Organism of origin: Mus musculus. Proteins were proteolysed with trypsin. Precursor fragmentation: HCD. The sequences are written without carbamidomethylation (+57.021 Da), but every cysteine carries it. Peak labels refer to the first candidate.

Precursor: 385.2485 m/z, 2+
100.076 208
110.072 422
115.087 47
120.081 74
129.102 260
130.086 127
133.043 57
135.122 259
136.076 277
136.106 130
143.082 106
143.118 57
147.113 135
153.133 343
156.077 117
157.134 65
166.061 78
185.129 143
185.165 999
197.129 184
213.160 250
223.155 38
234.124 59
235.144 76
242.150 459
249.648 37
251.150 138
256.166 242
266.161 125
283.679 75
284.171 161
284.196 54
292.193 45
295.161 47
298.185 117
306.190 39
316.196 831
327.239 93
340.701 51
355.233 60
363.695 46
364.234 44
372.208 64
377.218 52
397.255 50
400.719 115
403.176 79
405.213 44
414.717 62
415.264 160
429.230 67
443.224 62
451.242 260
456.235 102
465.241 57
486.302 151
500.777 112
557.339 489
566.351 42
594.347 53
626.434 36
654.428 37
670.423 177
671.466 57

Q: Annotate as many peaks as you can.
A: y1+ = 147.113 | y4+ = 486.302 | y5+ = 557.339 | y6+ = 670.423 | b2+ = 213.160 | b3+ = 284.196 | y1-H2O+ = 129.102 | y1-NH3+ = 130.086 | y4-NH3++ = 235.144 | a2+ = 185.165

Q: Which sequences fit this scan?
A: VLAKNPK
Assignment confidence: 0.95

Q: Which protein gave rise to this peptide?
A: Cullin-4B (Cul4b, A2A432), residues 849 to 855.

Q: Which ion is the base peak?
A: The signal at m/z 185.165 corresponds to a2+, namely the first 2 residues (VL), charge 1+, minus CO.